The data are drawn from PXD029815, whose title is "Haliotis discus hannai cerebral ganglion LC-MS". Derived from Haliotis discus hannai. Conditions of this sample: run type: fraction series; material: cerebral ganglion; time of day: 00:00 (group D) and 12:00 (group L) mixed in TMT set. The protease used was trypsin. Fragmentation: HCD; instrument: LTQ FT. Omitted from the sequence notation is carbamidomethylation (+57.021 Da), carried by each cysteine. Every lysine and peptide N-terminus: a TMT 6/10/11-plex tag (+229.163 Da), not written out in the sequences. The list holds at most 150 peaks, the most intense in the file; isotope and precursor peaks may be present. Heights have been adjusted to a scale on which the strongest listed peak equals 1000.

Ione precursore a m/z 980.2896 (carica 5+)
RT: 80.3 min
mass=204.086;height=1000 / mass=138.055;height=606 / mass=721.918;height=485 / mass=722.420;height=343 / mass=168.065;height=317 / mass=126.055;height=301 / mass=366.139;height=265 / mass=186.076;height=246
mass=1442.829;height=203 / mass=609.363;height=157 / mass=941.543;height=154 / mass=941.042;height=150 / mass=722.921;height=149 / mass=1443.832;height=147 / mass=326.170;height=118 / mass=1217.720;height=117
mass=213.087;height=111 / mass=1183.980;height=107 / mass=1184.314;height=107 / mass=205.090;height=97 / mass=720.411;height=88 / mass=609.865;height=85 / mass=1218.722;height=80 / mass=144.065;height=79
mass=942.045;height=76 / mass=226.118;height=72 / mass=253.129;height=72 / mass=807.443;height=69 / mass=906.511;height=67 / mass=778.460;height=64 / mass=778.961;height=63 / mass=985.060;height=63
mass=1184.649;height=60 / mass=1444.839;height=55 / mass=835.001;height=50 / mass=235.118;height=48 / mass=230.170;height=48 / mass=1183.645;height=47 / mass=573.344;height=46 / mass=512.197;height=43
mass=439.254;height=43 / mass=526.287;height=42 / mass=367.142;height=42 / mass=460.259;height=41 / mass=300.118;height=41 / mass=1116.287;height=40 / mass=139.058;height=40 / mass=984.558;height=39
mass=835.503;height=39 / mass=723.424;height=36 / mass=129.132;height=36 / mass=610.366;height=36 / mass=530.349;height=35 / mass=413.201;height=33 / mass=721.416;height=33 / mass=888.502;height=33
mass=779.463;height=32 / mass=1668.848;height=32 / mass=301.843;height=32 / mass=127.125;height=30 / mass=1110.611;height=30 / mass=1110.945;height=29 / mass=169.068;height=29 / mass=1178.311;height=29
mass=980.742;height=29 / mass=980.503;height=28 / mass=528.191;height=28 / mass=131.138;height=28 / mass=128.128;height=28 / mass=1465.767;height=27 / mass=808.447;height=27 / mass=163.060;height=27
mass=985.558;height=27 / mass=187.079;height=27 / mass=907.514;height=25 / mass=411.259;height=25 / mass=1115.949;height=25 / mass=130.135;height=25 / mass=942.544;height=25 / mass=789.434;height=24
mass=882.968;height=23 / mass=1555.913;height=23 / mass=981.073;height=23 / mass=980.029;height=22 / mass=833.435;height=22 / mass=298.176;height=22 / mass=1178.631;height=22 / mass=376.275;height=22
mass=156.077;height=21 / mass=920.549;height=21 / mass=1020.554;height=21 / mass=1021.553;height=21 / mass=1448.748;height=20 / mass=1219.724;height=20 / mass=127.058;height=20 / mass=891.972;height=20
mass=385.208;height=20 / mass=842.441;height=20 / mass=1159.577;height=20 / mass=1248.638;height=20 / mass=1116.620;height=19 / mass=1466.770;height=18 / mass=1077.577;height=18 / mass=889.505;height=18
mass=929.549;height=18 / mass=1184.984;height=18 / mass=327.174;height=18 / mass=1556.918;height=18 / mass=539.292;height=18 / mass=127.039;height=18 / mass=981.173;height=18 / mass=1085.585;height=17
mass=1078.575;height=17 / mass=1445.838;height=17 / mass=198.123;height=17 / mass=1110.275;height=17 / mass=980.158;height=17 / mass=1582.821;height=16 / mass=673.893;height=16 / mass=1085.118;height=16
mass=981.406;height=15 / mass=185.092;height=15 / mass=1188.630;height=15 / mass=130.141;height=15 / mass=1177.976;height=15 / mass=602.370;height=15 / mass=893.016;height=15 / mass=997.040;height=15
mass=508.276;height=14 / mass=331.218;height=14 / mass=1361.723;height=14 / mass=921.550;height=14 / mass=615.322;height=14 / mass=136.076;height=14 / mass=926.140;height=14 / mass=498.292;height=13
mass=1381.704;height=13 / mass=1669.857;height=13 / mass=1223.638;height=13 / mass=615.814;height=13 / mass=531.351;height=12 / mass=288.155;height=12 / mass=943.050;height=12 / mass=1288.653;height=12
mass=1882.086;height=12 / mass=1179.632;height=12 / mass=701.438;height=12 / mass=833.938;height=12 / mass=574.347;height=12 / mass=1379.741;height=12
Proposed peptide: TELFSVNGTSLSPDILPQPTVAYRPGK, glycosylated (about 1550 Da of glycan, composition uncertain), taking the precursor as the M+2 isotope peak
Reliability: 90%
Precursor neutral mass: 4896.412 Da
Peak identities: 127.125 -> tag reporter, 128.128 -> tag reporter, 129.132 -> tag reporter, 130.135 -> tag reporter, 130.141 -> tag reporter, 131.138 -> tag reporter, 136.076 -> Y immonium, 138.055 -> HexNAc fragment oxonium, 139.058 -> HexNAc fragment oxonium+i, 144.065 -> HexNAc fragment oxonium, 168.065 -> HexNAc-2H2O oxonium, 169.068 -> HexNAc-2H2O oxonium+i, 185.092 -> internal-SP, 186.076 -> HexNAc-H2O oxonium, 187.079 -> HexNAc-H2O oxonium+i, 198.123 -> internal-PQ-CO, 204.086 -> HexNAc oxonium, 205.090 -> HexNAc oxonium+i, 213.087 -> internal-PD, 226.118 -> internal-PQ, 230.170 -> whole tag, 288.155 -> internal-SLS, 298.176 -> internal-LSP, 300.118 -> internal-SPD, 326.170 -> internal-PDI, 327.174 -> internal-PDI+i, 331.218 -> b1, 366.139 -> HexHexNAc oxonium, 367.142 -> HexHexNAc oxonium+i, 376.275 -> y1, 385.208 -> internal-SLSP, 413.201 -> internal-LSPD, 439.254 -> internal-PDIL, 460.259 -> b2, 512.197 -> HexHexNAcFuc oxonium, 528.191 -> Hex2HexNAc oxonium, 530.349 -> y3, 531.351 -> y3+i, 573.344 -> b3, 574.347 -> b3+i, 609.363 -> y9²⁺, 609.865 -> y9²⁺+i, 610.366 -> y9²⁺+2i, 720.411 -> b4, 721.416 -> b4+i, 721.918 -> y11²⁺, 722.420 -> y11²⁺+i, 722.921 -> y11²⁺+2i, 723.424 -> y11²⁺+3i, 778.460 -> y12²⁺, 778.961 -> y12²⁺+i, 779.463 -> y12²⁺+2i, 789.434 -> b5-H2O, 807.443 -> b5, 808.447 -> b5+i, 835.001 -> y13²⁺, 835.503 -> y13²⁺+i, 888.502 -> b6-H2O, 889.505 -> b6-H2O+i, 906.511 -> b6, 907.514 -> b6+i, 920.549 -> y6, 921.550 -> y6+i, 941.042 -> y15²⁺, 941.543 -> y15²⁺+i, 942.045 -> y15²⁺+2i, 942.544 -> y15²⁺+3i, 984.558 -> y16²⁺, 985.060 -> y16²⁺+i, 985.558 -> y16²⁺+2i, 1020.554 -> b7, 1021.553 -> b7+i, 1077.577 -> b8, 1078.575 -> b8+i, 1115.949 -> Y0³⁺, 1116.287 -> Y0³⁺+i, 1116.620 -> Y0³⁺+2i, 1183.645 -> Y1³⁺, 1183.980 -> Y1³⁺+i, 1184.314 -> Y1³⁺+2i, 1184.649 -> Y1³⁺+3i, 1217.720 -> y9, 1218.722 -> y9+i, 1219.724 -> y9+2i, 1248.638 -> b10-NH3, 1361.723 -> b11-NH3, 1442.829 -> y11, 1443.832 -> y11+i, 1444.839 -> y11+2i, 1445.838 -> y11+3i, 1448.748 -> b12-NH3, 1465.767 -> b12, 1466.770 -> b12+i, 1555.913 -> y12, 1556.918 -> y12+i